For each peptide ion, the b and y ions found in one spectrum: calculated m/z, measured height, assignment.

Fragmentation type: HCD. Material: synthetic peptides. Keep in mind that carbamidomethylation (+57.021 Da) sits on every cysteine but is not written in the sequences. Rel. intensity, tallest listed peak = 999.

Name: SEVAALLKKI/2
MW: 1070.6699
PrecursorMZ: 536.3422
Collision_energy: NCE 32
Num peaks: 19
132.10 40 y1
217.08 999 b2
260.20 190 y2
316.15 300 b3
343.25 30 y6++
378.77 70 y7++
387.19 100 b4
388.29 170 y3
428.30 210 y8++
458.22 80 b5
492.83 40 y9++
501.38 140 y4
571.31 60 b6
614.46 130 y5
684.39 20 b7
685.50 280 y6
756.53 519 y7
855.60 310 y8
940.58 30 b9

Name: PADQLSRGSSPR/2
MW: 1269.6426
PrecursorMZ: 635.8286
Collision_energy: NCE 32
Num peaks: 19
169.10 60 b2
175.12 90 y1
272.17 60 y2
284.12 60 b3
359.20 20 y3
412.18 70 b4
430.24 20 y8++
446.24 20 y4
494.27 999 y9++
500.25 20 b10++
503.26 90 y5
525.27 40 b5
551.78 70 y10++
587.30 40 y11++
746.39 10 y7
768.40 30 b7
912.45 30 b9
999.49 70 b10
1096.54 20 b11

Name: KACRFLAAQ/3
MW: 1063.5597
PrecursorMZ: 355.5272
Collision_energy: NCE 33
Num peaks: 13
147.08 764 y1
200.14 59 b2
218.11 88 y2
258.64 147 b4++
332.17 441 b5++
388.72 999 b6++
424.23 999 b7++
459.75 147 b8++
516.27 147 b4
549.30 88 y5
663.34 118 b5
776.42 147 b6
847.46 264 b7

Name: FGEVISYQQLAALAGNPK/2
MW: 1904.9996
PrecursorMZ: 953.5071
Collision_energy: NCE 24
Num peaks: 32
205.10 60 b2
244.17 230 y2
334.14 350 b3
358.21 60 y3
415.23 200 y4
433.21 539 b4
486.27 260 y5
546.29 300 b5
599.35 160 y6
633.32 100 b6
670.39 250 y7
680.86 10 y13++
737.41 70 y14++
741.43 310 y8
786.94 50 y15++
796.39 70 b7
851.46 10 y16++
854.51 230 y9
924.45 70 b8
982.57 270 y10
1052.50 70 b9
1110.63 420 y11
1165.59 70 b10
1236.63 70 b11
1273.69 320 y12
1307.66 70 b12
1360.72 999 y13
1420.75 40 b13
1473.81 350 y14
1491.78 40 b14
1572.87 20 y15
1662.85 30 b16

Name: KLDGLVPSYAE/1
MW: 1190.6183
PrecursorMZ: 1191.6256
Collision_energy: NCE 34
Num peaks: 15
148.06 10 y1
219.10 30 y2
242.19 30 b2
357.21 150 b3
382.16 60 y3
414.23 40 b4
469.19 20 y4
527.32 330 b5
566.25 460 y5
626.39 999 b6
665.31 100 y6
723.44 40 b7
810.47 30 b8
973.54 60 b9
1044.57 50 b10

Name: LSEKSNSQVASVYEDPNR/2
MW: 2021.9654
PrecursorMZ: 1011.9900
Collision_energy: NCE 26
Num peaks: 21
386.21 999 y3
501.24 125 y4
630.28 62 y5
659.34 125 b6
793.35 312 y6
847.41 187 y15++
874.43 62 b8
892.42 125 y7
911.93 62 y16++
955.45 62 y17++
973.49 187 b9
979.45 250 y8
1044.53 125 b10
1050.49 375 y9
1149.55 187 y10
1230.63 125 b12
1277.61 125 y11
1364.64 125 y12
1478.69 125 y13
1565.72 250 y14
1637.77 375 b15

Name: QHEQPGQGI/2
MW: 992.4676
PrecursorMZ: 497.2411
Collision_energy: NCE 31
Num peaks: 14
132.10 603 y1
189.12 999 y2
262.12 62 b4++
266.12 343 b2
317.18 83 y3
339.15 395 b6++
395.17 739 b3
403.18 135 b7++
431.69 114 b8++
471.26 593 y5
523.23 947 b4
677.30 468 b6
805.36 385 b7
862.38 343 b8

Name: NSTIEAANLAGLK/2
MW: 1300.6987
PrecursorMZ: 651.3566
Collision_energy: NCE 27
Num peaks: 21
147.11 60 y1
202.08 450 b2
260.20 20 y2
303.13 200 b3
317.22 150 y3
388.26 100 y4
416.21 80 b4
443.75 10 y9++
500.30 50 y10++
501.34 50 y5
545.26 60 b5
550.82 40 y11++
594.34 20 y12++
615.38 150 y6
616.29 20 b6
686.42 320 y7
757.46 480 y8
886.50 999 y9
914.46 10 b9
999.58 430 y10
1100.63 220 y11

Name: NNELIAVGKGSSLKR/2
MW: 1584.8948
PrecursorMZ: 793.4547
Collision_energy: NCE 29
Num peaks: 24
175.12 240 y1
229.09 410 b2
303.21 20 y2
358.14 799 b3
466.29 20 y9++
471.22 709 b4
501.81 80 y10++
558.35 70 y11++
584.30 200 b5
590.36 30 y5
614.89 120 y12++
647.38 280 y6
655.34 180 b6
679.41 110 y13++
736.43 70 y14++
754.41 70 b7
775.48 160 y7
832.50 999 y8
931.57 450 y9
1002.61 989 y10
1115.69 500 y11
1228.77 150 y12
1357.82 60 y13
1411.79 50 b14

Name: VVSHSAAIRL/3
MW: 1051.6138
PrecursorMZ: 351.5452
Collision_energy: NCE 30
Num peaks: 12
132.10 10 y1
199.14 40 b2
288.20 50 y2
384.23 460 y7++
401.29 50 y3
427.75 290 y8++
472.32 140 y4
477.28 110 y9++
543.36 350 y5
630.39 999 y6
767.45 90 y7
854.48 30 y8

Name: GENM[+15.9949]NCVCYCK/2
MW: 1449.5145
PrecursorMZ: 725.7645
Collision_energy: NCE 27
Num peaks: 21
147.11 220 y1
187.07 140 b2
301.11 160 b3
307.14 589 y2
448.15 150 b4
470.21 470 y3
562.19 60 b5
575.71 120 y8++
630.24 999 y4
632.73 549 y9++
697.25 30 y10++
722.22 60 b6
729.31 380 y5
821.29 60 b7
889.34 390 y6
981.32 30 b8
1003.38 539 y7
1144.39 20 b9
1150.41 150 y8
1264.46 60 y9
1304.42 20 b10

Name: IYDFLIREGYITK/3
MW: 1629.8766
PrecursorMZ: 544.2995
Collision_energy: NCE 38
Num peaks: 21
147.11 589 y1
248.16 999 y2
277.15 100 b2
361.24 110 y3
392.18 50 b3
490.28 50 y8++
524.31 10 y4
539.25 50 b4
546.82 60 y9++
581.33 50 y5
620.36 250 y10++
677.87 310 y11++
710.37 40 y6
759.40 220 y12++
866.47 140 y7
979.56 210 y8
1092.64 160 y9
1107.58 210 b9
1239.71 60 y10
1270.65 170 b10
1354.74 60 y11

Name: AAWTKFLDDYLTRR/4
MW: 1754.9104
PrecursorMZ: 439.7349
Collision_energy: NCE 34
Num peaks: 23
143.08 180 b2
175.12 220 y1
273.18 20 y4++
331.22 10 y2
354.71 470 y5++
400.21 70 y9+++
412.22 390 y6++
432.27 30 y3
442.91 70 y10+++
469.74 250 y7++
476.59 90 y11+++
526.28 340 y8++
538.62 150 y12+++
545.35 20 y4
562.30 70 y13+++
599.81 999 y9++
663.86 470 y10++
705.37 70 b6
708.42 60 y5
714.39 639 y11++
807.43 20 y12++
823.44 40 y6
938.47 10 y7